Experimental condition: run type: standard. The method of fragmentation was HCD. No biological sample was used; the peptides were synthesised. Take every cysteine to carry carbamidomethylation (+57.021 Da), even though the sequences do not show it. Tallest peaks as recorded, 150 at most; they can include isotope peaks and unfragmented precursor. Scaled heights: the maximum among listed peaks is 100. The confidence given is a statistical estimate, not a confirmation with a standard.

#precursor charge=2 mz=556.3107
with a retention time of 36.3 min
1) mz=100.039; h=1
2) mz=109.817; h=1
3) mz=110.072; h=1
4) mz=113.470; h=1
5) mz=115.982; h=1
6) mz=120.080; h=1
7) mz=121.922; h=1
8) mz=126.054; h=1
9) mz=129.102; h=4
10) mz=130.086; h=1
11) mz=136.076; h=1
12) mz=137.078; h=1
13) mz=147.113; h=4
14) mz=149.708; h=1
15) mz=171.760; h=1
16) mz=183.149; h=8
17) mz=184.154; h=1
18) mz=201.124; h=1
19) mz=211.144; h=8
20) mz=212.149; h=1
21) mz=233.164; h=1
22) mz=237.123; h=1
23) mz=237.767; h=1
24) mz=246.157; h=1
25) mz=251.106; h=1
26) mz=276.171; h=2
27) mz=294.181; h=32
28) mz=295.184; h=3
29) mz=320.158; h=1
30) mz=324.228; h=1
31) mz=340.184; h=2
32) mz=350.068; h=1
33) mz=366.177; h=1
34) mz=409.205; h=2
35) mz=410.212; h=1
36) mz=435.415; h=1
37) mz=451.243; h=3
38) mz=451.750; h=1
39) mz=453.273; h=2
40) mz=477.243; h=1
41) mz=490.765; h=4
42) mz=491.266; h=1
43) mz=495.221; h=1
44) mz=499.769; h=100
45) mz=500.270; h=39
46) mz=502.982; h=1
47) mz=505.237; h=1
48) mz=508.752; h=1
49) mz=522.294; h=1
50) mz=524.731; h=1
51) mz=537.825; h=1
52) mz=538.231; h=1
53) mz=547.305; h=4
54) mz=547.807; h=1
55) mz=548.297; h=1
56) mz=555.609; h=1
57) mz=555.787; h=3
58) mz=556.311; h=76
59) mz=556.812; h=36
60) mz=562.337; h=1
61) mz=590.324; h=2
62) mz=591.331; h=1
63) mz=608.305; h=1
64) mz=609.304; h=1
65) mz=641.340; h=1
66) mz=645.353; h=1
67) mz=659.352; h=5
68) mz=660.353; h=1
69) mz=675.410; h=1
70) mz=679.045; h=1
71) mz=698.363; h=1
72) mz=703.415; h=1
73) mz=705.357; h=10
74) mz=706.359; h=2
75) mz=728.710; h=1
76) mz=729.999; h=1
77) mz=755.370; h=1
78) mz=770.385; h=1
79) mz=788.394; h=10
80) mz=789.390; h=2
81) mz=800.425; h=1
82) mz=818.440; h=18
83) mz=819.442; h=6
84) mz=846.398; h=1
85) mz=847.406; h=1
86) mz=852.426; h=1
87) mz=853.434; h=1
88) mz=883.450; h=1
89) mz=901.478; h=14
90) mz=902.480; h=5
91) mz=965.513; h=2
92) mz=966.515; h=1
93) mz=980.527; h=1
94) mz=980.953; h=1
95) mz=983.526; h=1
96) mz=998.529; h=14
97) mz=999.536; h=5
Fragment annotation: y1 +K (147.113), y2 +F (294.181), y3 +D (409.205), y4 +L (522.294), y5 +H (659.352), y6 +E (788.394), y7 +I (901.478), y7²⁺ (451.243), y8 +P (998.529), y8²⁺ (499.769), b2 +IP (211.144), b3 +I (324.228), b4 +E (453.273), b5 +H (590.324), b6 +L (703.415), b7 +D (818.440), b8 +F (965.513), y1-H2O (129.102), y1-NH3 (130.086), y2-H2O (276.171), y5-H2O (641.340), y6-H2O (770.385), y8-H2O (980.527), y8-H2O²⁺ (490.765), b7-H2O (800.425), a2 (183.149), a5 (562.337), prec-H2O²⁺ (547.305), prec²⁺ (556.311), PIE internal (340.184), HLD internal (366.177), PIEH internal (477.243), EHLD internal (495.221), PIEHLD internal (705.357), H immonium (110.072), F immonium (120.080), a2 13C (184.154), b2 13C (212.149), y2 13C (295.184), y3 13C (410.212), y8-H2O²⁺ 13C (491.266), y8²⁺ 13C (500.270), prec-H2O²⁺ 13C (547.807), prec²⁺ 13C (556.812), b5 13C (591.331), y5 13C (660.353), PIEHLD internal 13C (706.359), b7 13C (819.442), y7 13C (902.480), b8 13C (966.515), y8 13C (999.536)
Candidates, best first: {"IPIEHLDFK": "secure"}
Calculated monoisotopic mass: 1110.6073 Da | Mass error: -0.4 ppm | Explained intensity: 94% | Backbone bonds with an ion: 8 of 8 | Precursor neutral mass: 1110.607 Da